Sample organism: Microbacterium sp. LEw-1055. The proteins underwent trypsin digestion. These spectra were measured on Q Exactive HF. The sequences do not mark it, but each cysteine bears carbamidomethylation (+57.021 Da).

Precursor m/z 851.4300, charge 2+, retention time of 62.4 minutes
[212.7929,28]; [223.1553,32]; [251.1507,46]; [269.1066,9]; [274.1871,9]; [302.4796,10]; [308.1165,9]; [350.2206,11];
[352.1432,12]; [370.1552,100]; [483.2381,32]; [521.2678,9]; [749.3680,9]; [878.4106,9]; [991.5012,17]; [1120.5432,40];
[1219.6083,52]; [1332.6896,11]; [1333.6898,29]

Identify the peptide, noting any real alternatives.
TMHLVELEEVSATRS - 99%

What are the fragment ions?
| m/z | ion |
|---|---|
| 370.1552 | b3 |
| 1219.6083 | y11 |
| 251.1507 | int HL |
| 1120.5432 | y10 |
| 223.1553 | int HL-CO |
| 483.2381 | b4 |
| 991.5012 | y9 |
| 352.1432 | b3-H2O |
| 1332.6896 | y12 |
| 521.2678 | y5 |
| 878.4106 | y8 |
| 749.3680 | y7 |
| 269.1066 | int MH |

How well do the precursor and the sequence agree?
Against the calculated m/z of 851.4274, the error is +3.0 ppm.

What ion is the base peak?
Assignment for m/z 370.1552: b3, i.e. the first 3 residues (TMH), charge 1+.